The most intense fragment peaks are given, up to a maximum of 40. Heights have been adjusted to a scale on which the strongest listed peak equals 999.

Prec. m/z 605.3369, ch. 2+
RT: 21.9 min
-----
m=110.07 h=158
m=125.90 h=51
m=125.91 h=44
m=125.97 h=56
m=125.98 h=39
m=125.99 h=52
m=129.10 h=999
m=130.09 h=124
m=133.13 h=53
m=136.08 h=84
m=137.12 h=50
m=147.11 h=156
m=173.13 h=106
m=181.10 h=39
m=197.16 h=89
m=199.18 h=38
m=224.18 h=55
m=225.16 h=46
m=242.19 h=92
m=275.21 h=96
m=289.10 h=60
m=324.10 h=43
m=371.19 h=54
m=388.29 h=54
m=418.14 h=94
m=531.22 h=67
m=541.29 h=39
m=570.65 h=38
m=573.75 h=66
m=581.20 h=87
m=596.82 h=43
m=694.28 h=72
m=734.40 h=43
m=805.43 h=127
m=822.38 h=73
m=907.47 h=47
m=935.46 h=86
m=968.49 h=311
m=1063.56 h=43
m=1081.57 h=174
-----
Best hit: KLYC(cam)QELKK - 0.99
Modifications: carbamidomethylation on C4
Elemental formula: C54H92N14O15S
From protein: Guanine nucleotide-binding protein-like 3 (GNL3, Q9BVP2)
Residues: 128-136
Observed mass: 1208.659 Da
Annotated peaks: 129.10 (y1-H2O+); 968.49 (y7+); 1081.57 (y8+); 147.11 (y1+); 805.43 (y6+); 130.09 (y1-NH3+); 275.21 (y2+); 418.14 (int C(cam)QE); 242.19 (b2+); 581.20 (int YC(cam)QE); 935.46 (b7+); 136.08 (Imm-Y); 822.38 (b6+); 531.22 (int C(cam)QEL); 224.18 (b2-H2O+); 371.19 (int QEL); 388.29 (y3+); 907.47 (a7+); 225.16 (b2-NH3+); 1063.56 (b8+); 596.82 (parent-NH3++); 541.29 (y8++)

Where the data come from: Sample source (organism): Homo sapiens. Experimental condition: strain: Daudi; material: Burkitt lymphoma cells; extract: phosphotyrosine enrichment; method: Q Exactive LC-MS/MS. Peptides were produced with trypsin as the protease. Ion dissociation was performed by HCD.